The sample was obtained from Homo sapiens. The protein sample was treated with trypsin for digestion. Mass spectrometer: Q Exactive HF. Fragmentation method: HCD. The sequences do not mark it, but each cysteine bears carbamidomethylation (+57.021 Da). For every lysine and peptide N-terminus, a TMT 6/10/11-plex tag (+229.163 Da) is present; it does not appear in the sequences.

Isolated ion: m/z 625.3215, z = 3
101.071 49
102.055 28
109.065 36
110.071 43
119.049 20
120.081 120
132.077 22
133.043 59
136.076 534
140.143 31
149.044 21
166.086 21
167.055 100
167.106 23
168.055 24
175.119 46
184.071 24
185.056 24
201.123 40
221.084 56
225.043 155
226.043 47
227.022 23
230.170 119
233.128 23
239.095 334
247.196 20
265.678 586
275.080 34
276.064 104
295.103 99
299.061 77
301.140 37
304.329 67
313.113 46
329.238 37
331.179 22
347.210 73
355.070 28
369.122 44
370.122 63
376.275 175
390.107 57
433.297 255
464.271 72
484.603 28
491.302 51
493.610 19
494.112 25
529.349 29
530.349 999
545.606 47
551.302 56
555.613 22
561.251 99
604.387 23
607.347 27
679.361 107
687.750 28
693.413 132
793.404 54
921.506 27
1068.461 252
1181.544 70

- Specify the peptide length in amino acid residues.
  It contains 12 residues.

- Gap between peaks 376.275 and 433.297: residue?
  The distance between the peaks is 57.022, which fits the residue mass of glycine (G), 57.021.

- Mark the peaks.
  - 376.275: y1+
- 433.297: y2+
- 530.349: y3+
- 265.678: y3++
- 693.413: y4+
- 347.210: y4++
- 464.271: b2+
- 551.302: b3+
- 679.361: b4+
- 793.404: b5+
- 1068.461: b7+
- 1181.544: b8+
- 275.080: int(NC)
- 276.064: int(CD)
- 390.107: int(NCD)
- 101.071: Q immonium
- 120.081: F immonium
- 133.043: C(cam) immonium
- 136.076: Y immonium
- 230.170: whole tag

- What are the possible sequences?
  SFSQNCDIYPGK
ID confidence: high

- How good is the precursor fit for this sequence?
  Error in ppm: -1.0 (calculated m/z 625.3221).

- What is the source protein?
  Kininogen-1 (KNG1, P01042), residues 243 to 254.

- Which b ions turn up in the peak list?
  b2, b3, b4, b5, b7 and b8.

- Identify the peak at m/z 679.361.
  At m/z 679.361: b4+, corresponding to the first 4 residues (SFSQ), charge 1+.